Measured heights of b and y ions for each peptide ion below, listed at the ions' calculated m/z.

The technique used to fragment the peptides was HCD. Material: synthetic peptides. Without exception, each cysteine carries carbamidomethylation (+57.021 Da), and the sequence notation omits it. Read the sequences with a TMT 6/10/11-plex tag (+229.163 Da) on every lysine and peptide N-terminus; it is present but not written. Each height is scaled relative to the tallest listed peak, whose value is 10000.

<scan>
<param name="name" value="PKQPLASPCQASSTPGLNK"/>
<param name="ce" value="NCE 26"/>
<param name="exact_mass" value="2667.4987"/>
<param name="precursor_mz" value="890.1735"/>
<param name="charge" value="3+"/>
<peaks>
<pt mz="376.276" intensity="588" ion="y1"/>
<pt mz="379.242" intensity="2500" ion="y5^2"/>
<pt mz="406.773" intensity="588" ion="b3^2"/>
<pt mz="429.766" intensity="735" ion="y6^2"/>
<pt mz="490.319" intensity="883" ion="y2"/>
<pt mz="511.842" intensity="2059" ion="b5^2"/>
<pt mz="547.360" intensity="2206" ion="b6^2"/>
<pt mz="590.876" intensity="4707" ion="b7^2"/>
<pt mz="660.424" intensity="588" ion="y4"/>
<pt mz="719.418" intensity="1471" ion="b9^2"/>
<pt mz="744.888" intensity="3823" ion="y12^2"/>
<pt mz="757.477" intensity="10000" ion="y5"/>
<pt mz="783.447" intensity="2500" ion="b10^2"/>
<pt mz="788.404" intensity="1323" ion="y13^2"/>
<pt mz="818.966" intensity="4119" ion="b11^2"/>
<pt mz="858.525" intensity="3235" ion="y6"/>
<pt mz="862.482" intensity="3381" ion="b12^2"/>
<pt mz="905.998" intensity="1912" ion="b13^2"/>
<pt mz="945.557" intensity="1617" ion="y7"/>
<pt mz="956.522" intensity="7500" ion="b14^2"/>
<pt mz="1022.676" intensity="735" ion="b5"/>
<pt mz="1032.589" intensity="1912" ion="y8"/>
<pt mz="1093.713" intensity="1030" ion="b6"/>
<pt mz="1103.626" intensity="735" ion="y9"/>
<pt mz="1180.745" intensity="2354" ion="b7"/>
</peaks>
</scan>

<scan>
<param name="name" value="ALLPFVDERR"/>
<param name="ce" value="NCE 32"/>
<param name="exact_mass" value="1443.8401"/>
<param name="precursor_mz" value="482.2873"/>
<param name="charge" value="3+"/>
<peaks>
<pt mz="166.114" intensity="2800" ion="y2^2"/>
<pt mz="175.119" intensity="2600" ion="y1"/>
<pt mz="230.635" intensity="7002" ion="y3^2"/>
<pt mz="288.148" intensity="400" ion="y4^2"/>
<pt mz="301.207" intensity="1000" ion="b1"/>
<pt mz="331.220" intensity="200" ion="y2"/>
<pt mz="337.683" intensity="300" ion="y5^2"/>
<pt mz="411.217" intensity="200" ion="y6^2"/>
<pt mz="414.291" intensity="4299" ion="b2"/>
<pt mz="459.743" intensity="1700" ion="y7^2"/>
<pt mz="516.285" intensity="400" ion="y8^2"/>
<pt mz="527.375" intensity="10000" ion="b3"/>
<pt mz="572.827" intensity="500" ion="y9^2"/>
<pt mz="575.290" intensity="1000" ion="y4"/>
<pt mz="624.428" intensity="200" ion="b4"/>
<pt mz="635.871" intensity="1300" ion="b9^2"/>
<pt mz="674.358" intensity="700" ion="y5"/>
<pt mz="771.497" intensity="2200" ion="b5"/>
<pt mz="821.426" intensity="400" ion="y6"/>
<pt mz="870.565" intensity="300" ion="b6"/>
<pt mz="918.479" intensity="1000" ion="y7"/>
<pt mz="985.592" intensity="2800" ion="b7"/>
<pt mz="1114.635" intensity="900" ion="b8"/>
</peaks>
</scan>

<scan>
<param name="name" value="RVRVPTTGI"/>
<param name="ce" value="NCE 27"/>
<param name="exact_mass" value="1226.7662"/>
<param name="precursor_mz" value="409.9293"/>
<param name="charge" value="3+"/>
<peaks>
<pt mz="132.102" intensity="5698" ion="y1"/>
<pt mz="189.123" intensity="6602" ion="y2"/>
<pt mz="193.639" intensity="500" ion="b1^2"/>
<pt mz="290.171" intensity="700" ion="y3"/>
<pt mz="321.224" intensity="1400" ion="b3^2"/>
<pt mz="370.758" intensity="1100" ion="b4^2"/>
<pt mz="419.285" intensity="200" ion="b5^2"/>
<pt mz="469.809" intensity="1500" ion="b6^2"/>
<pt mz="488.271" intensity="400" ion="y5"/>
<pt mz="520.332" intensity="2600" ion="b7^2"/>
<pt mz="548.843" intensity="10000" ion="b8^2"/>
</peaks>
</scan>

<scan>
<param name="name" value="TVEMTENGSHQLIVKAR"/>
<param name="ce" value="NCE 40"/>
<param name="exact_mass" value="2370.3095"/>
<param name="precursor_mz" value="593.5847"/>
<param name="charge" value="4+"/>
<peaks>
<pt mz="175.119" intensity="2400" ion="y1"/>
<pt mz="246.156" intensity="600" ion="y2"/>
<pt mz="302.211" intensity="400" ion="y3^2"/>
<pt mz="331.218" intensity="2000" ion="b1"/>
<pt mz="351.745" intensity="300" ion="y4^2"/>
<pt mz="398.594" intensity="800" ion="y8^3"/>
<pt mz="408.287" intensity="500" ion="y5^2"/>
<pt mz="430.286" intensity="3501" ion="b2"/>
<pt mz="464.829" intensity="2200" ion="y6^2"/>
<pt mz="528.858" intensity="3999" ion="y7^2"/>
<pt mz="559.329" intensity="10000" ion="b3"/>
<pt mz="561.323" intensity="700" ion="y13^3"/>
<pt mz="597.388" intensity="2600" ion="y8^2"/>
<pt mz="603.414" intensity="500" ion="y3"/>
<pt mz="640.904" intensity="800" ion="y9^2"/>
<pt mz="669.414" intensity="1801" ion="y10^2"/>
<pt mz="690.369" intensity="3899" ion="b4"/>
<pt mz="702.482" intensity="1000" ion="y4"/>
<pt mz="726.436" intensity="1600" ion="y11^2"/>
<pt mz="790.957" intensity="800" ion="y12^2"/>
<pt mz="791.417" intensity="1801" ion="b5"/>
<pt mz="815.566" intensity="900" ion="y5"/>
<pt mz="920.460" intensity="700" ion="b6"/>
<pt mz="928.651" intensity="1100" ion="y6"/>
<pt mz="1056.709" intensity="1100" ion="y7"/>
</peaks>
</scan>

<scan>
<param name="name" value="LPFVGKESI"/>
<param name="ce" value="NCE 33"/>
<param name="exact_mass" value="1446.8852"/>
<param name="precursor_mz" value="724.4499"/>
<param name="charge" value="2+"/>
<peaks>
<pt mz="343.254" intensity="10000" ion="b1"/>
<pt mz="440.307" intensity="200" ion="b2"/>
<pt mz="550.865" intensity="500" ion="b6^2"/>
<pt mz="553.326" intensity="1801" ion="y8^2"/>
<pt mz="587.375" intensity="500" ion="b3"/>
<pt mz="615.387" intensity="1200" ion="b7^2"/>
<pt mz="658.903" intensity="900" ion="b8^2"/>
<pt mz="686.444" intensity="600" ion="b4"/>
<pt mz="705.434" intensity="200" ion="y4"/>
<pt mz="743.465" intensity="100" ion="b5"/>
<pt mz="762.456" intensity="1500" ion="y5"/>
<pt mz="861.524" intensity="700" ion="y6"/>
<pt mz="1008.593" intensity="300" ion="y7"/>
<pt mz="1105.646" intensity="7402" ion="y8"/>
</peaks>
</scan>

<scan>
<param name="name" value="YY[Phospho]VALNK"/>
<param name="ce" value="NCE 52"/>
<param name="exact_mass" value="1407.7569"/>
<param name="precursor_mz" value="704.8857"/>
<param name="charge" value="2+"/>
<peaks>
<pt mz="376.276" intensity="2200" ion="y1"/>
<pt mz="393.234" intensity="10000" ion="b1"/>
<pt mz="490.319" intensity="1300" ion="y2"/>
<pt mz="603.403" intensity="300" ion="y3"/>
<pt mz="636.263" intensity="4199" ion="b2"/>
<pt mz="674.440" intensity="300" ion="y4"/>
<pt mz="735.332" intensity="1200" ion="b3"/>
<pt mz="773.508" intensity="100" ion="y5"/>
<pt mz="806.369" intensity="600" ion="b4"/>
</peaks>
</scan>

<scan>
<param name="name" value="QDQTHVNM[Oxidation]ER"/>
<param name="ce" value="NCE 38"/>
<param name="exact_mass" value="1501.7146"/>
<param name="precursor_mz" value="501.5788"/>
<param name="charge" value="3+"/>
<peaks>
<pt mz="175.119" intensity="6138" ion="y1"/>
<pt mz="304.162" intensity="1364" ion="y2"/>
<pt mz="358.229" intensity="1818" ion="b1"/>
<pt mz="401.187" intensity="1818" ion="y6^2"/>
<pt mz="420.214" intensity="6138" ion="b5^2"/>
<pt mz="451.197" intensity="454" ion="y3"/>
<pt mz="451.711" intensity="227" ion="y7^2"/>
<pt mz="469.748" intensity="1591" ion="b6^2"/>
<pt mz="473.256" intensity="9316" ion="b2"/>
<pt mz="526.770" intensity="2273" ion="b7^2"/>
<pt mz="565.240" intensity="3635" ion="y4"/>
<pt mz="601.314" intensity="10000" ion="b3"/>
<pt mz="664.308" intensity="3635" ion="y5"/>
<pt mz="664.809" intensity="454" ion="b9^2"/>
<pt mz="702.362" intensity="9771" ion="b4"/>
<pt mz="801.367" intensity="909" ion="y6"/>
<pt mz="839.421" intensity="1136" ion="b5"/>
<pt mz="902.415" intensity="454" ion="y7"/>
</peaks>
</scan>

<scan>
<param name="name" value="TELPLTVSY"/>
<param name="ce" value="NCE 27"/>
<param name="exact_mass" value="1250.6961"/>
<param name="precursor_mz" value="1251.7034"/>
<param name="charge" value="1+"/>
<peaks>
<pt mz="331.218" intensity="500" ion="b1"/>
<pt mz="460.260" intensity="3401" ion="b2"/>
<pt mz="573.345" intensity="10000" ion="b3"/>
<pt mz="670.397" intensity="900" ion="b4"/>
<pt mz="679.366" intensity="2000" ion="y6"/>
<pt mz="783.481" intensity="3899" ion="b5"/>
<pt mz="792.450" intensity="500" ion="y7"/>
<pt mz="884.529" intensity="5498" ion="b6"/>
<pt mz="983.597" intensity="6401" ion="b7"/>
<pt mz="1070.630" intensity="3101" ion="b8"/>
</peaks>
</scan>

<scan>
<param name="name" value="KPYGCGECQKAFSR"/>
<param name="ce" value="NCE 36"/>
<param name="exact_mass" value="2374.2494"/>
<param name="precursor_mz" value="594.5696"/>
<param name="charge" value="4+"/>
<peaks>
<pt mz="175.119" intensity="2800" ion="y1"/>
<pt mz="262.151" intensity="500" ion="y2"/>
<pt mz="294.218" intensity="9399" ion="b1^2"/>
<pt mz="342.744" intensity="400" ion="b2^2"/>
<pt mz="409.219" intensity="600" ion="y3"/>
<pt mz="419.261" intensity="200" ion="y5^2"/>
<pt mz="424.276" intensity="1100" ion="b3^2"/>
<pt mz="452.786" intensity="800" ion="b4^2"/>
<pt mz="480.257" intensity="800" ion="y4"/>
<pt mz="483.290" intensity="300" ion="y6^2"/>
<pt mz="532.802" intensity="1100" ion="b5^2"/>
<pt mz="561.312" intensity="1000" ion="b6^2"/>
<pt mz="563.305" intensity="2000" ion="y7^2"/>
<pt mz="587.428" intensity="2200" ion="b1"/>
<pt mz="596.950" intensity="800" ion="y13^3"/>
<pt mz="625.834" intensity="2600" ion="b7^2"/>
<pt mz="627.827" intensity="200" ion="y8^2"/>
<pt mz="632.674" intensity="2400" ion="b10^3"/>
<pt mz="656.353" intensity="3301" ion="b11^3"/>
<pt mz="705.376" intensity="1300" ion="b12^3"/>
<pt mz="705.849" intensity="400" ion="b8^2"/>
<pt mz="734.387" intensity="2200" ion="b13^3"/>
<pt mz="736.353" intensity="800" ion="y10^2"/>
<pt mz="764.864" intensity="2900" ion="y11^2"/>
<pt mz="769.878" intensity="500" ion="b9^2"/>
<pt mz="837.514" intensity="200" ion="y5"/>
<pt mz="846.395" intensity="1899" ion="y12^2"/>
<pt mz="894.922" intensity="10000" ion="y13^2"/>
<pt mz="965.573" intensity="100" ion="y6"/>
<pt mz="1125.604" intensity="200" ion="y7"/>
<pt mz="1311.668" intensity="100" ion="y9"/>
<pt mz="1528.720" intensity="200" ion="y11"/>
<pt mz="1788.836" intensity="100" ion="y13"/>
</peaks>
</scan>

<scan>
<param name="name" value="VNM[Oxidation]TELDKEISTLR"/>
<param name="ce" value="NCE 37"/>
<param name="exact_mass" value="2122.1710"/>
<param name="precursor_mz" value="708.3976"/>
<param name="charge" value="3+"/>
<peaks>
<pt mz="175.119" intensity="6665" ion="y1"/>
<pt mz="288.203" intensity="476" ion="y2"/>
<pt mz="329.239" intensity="3809" ion="b1"/>
<pt mz="389.251" intensity="476" ion="y3"/>
<pt mz="443.282" intensity="1904" ion="b2"/>
<pt mz="476.283" intensity="952" ion="y4"/>
<pt mz="538.337" intensity="10000" ion="y7^2"/>
<pt mz="589.367" intensity="2380" ion="y5"/>
<pt mz="595.851" intensity="476" ion="y8^2"/>
<pt mz="652.393" intensity="2380" ion="y9^2"/>
<pt mz="703.392" intensity="2380" ion="b8^2"/>
<pt mz="716.914" intensity="6191" ion="y10^2"/>
<pt mz="718.409" intensity="952" ion="y6"/>
<pt mz="767.438" intensity="1428" ion="y11^2"/>
<pt mz="767.913" intensity="1904" ion="b9^2"/>
<pt mz="820.407" intensity="476" ion="b5"/>
<pt mz="824.455" intensity="476" ion="b10^2"/>
<pt mz="897.977" intensity="476" ion="y13^2"/>
<pt mz="1048.518" intensity="476" ion="b7"/>
<pt mz="1075.667" intensity="476" ion="y7"/>
</peaks>
</scan>

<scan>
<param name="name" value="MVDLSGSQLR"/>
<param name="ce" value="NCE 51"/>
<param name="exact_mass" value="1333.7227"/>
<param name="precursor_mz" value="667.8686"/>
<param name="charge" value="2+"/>
<peaks>
<pt mz="175.119" intensity="6099" ion="y1"/>
<pt mz="288.203" intensity="700" ion="y2"/>
<pt mz="324.177" intensity="100" ion="y6^2"/>
<pt mz="361.211" intensity="4700" ion="b1"/>
<pt mz="416.262" intensity="200" ion="y3"/>
<pt mz="460.279" intensity="1801" ion="b2"/>
<pt mz="560.315" intensity="400" ion="y5"/>
<pt mz="575.306" intensity="10000" ion="b3"/>
<pt mz="647.347" intensity="300" ion="y6"/>
<pt mz="688.390" intensity="1200" ion="b4"/>
<pt mz="760.431" intensity="900" ion="y7"/>
<pt mz="775.422" intensity="600" ion="b5"/>
<pt mz="832.444" intensity="500" ion="b6"/>
<pt mz="875.458" intensity="200" ion="y8"/>
</peaks>
</scan>